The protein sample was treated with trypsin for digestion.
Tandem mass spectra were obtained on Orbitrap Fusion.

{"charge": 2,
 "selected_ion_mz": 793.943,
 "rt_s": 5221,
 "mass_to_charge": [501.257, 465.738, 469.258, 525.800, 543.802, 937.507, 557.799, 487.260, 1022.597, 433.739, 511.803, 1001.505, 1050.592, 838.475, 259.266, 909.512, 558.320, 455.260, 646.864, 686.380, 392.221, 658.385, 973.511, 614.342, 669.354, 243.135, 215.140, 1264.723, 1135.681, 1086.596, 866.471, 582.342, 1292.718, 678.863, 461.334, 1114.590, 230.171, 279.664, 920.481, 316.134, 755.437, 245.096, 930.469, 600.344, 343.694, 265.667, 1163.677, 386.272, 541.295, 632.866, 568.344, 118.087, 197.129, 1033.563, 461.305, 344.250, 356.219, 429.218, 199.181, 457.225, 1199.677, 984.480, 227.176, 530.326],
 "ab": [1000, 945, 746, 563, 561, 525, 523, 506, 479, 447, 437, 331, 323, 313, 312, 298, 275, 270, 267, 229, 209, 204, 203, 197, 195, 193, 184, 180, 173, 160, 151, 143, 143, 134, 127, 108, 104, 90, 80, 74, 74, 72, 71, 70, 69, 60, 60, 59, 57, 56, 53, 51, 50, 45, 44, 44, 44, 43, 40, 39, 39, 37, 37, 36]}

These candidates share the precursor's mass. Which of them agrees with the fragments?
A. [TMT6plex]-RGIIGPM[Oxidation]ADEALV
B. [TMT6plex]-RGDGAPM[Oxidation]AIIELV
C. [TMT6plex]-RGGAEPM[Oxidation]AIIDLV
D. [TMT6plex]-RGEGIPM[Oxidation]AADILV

B.

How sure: 99%
Peak assignments: y1 = 118.087 | intact tag = 230.171 | internal APM[Oxidation] = 316.134 | internal IIE = 356.219 | b1 = 386.272 | b6(2+) = 392.221 | internal PM[Oxidation]AI = 429.218 | b7-17(2+) = 457.225 | b7(2+) = 465.738 | b8(2+) = 501.257 | a3 = 530.326 | b3-17 = 541.295 | b9(2+) = 557.799 | b3 = 558.320 | b10(2+) = 614.342 | a5 = 658.385 | b5-17 = 669.354 | b11(2+) = 678.863 | b5 = 686.380 | b7-64 = 866.471 | b7 = 930.469 | b8-64 = 937.507 | a8 = 973.511 | b8-17 = 984.480 | b8 = 1001.505 | b9-64 = 1050.592 | a9 = 1086.596 | b9 = 1114.590 | b10-64 = 1163.677 | b11-64 = 1292.718